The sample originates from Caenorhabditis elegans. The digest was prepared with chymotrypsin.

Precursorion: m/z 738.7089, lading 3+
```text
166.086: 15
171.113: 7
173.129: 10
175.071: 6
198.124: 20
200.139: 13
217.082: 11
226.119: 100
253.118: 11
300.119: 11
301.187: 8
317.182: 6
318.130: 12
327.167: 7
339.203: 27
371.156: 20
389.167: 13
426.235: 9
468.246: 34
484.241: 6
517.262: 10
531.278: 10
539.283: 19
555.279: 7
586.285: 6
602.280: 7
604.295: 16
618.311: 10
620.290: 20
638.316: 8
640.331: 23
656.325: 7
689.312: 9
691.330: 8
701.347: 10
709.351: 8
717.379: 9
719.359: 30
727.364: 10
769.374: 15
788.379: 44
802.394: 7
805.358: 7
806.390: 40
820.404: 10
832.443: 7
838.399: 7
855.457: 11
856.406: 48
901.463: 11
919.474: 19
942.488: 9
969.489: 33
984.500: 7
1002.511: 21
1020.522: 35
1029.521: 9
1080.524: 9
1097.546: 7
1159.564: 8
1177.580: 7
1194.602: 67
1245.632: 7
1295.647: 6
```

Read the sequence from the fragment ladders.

The precursor's neutral mass is 2213.105 Da, given m/z 738.7089 and charge 3+.

Reading from the C-terminal end, the y series starts at water plus a proton (19.018):
y1 166.086: +147.068 = F
y2 253.118: +87.032 = S
y4 468.246: +215.128 = a gap that may be K + S (this step gives no order)
y5 539.283: +71.037 = A
y6 640.331: +101.048 = T
y7 769.374: +129.043 = E
y8 856.406: +87.032 = S
y9 969.489: +113.083 = L/I
y10 1097.546: +128.057 = Q
y11 1194.602: +97.056 = P
y12 1295.647: +101.045 = T
Interval from the last y ion to the full peptide (MH+): 918.47 = a gap (residues unknown)

The b series is read from the N-terminus and starts from a proton (1.007):
b? 317.182: +316.175 = a gap (residues unknown)
b? 620.290: +303.108 = a gap (residues unknown)
b? 719.359: +99.069 = V
b? 806.390: +87.031 = S
b? 919.474: +113.084 = L/I
b? 1020.522: +101.048 = T
b? 1245.632: +225.110 = a gap that may be P + Q (this step gives no order)

These steps get as far as <gap 316.175><gap 303.108>VSLTPQLSETA<gap 215.128>SF, leaving the gaps open. Leu and Ile weigh the same, so both are written L.

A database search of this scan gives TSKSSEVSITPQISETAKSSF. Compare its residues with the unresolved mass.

316.175: TSK, 316.175 by calculation
303.108: SSE, 303.107 by calculation
215.128: KS, 215.127 by calculation
Total: 2213.106 Da calculated, 2213.105 Da from the precursor.

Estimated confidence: 0.99
Peak identities:
166.09,y1
175.07,internal SS
198.12,internal PQ-CO
200.14,internal AK
217.08,internal SE
226.12,internal PQ
253.12,y2
300.12,internal SET-H2O
301.19,internal TAK
317.18,b3
318.13,internal SET
327.17,internal TPQ
339.20,internal PQI
389.17,internal SETA
426.24,internal PQIS
468.25,y4
539.28,y5
555.28,internal PQISE
602.28,b6-H2O
620.29,b6
640.33,y6
656.33,internal PQISET
701.35,b7-H2O
719.36,b7
769.37,y7
788.38,b8-H2O
806.39,b8
838.40,y8-H2O
856.41,y8
901.46,b9-H2O
919.47,b9
969.49,y9
1002.51,b10-H2O
1020.52,b10
1080.52,y10-NH3
1097.55,y10
1177.58,y11-NH3
1194.60,y11
1245.63,b12
1295.65,y12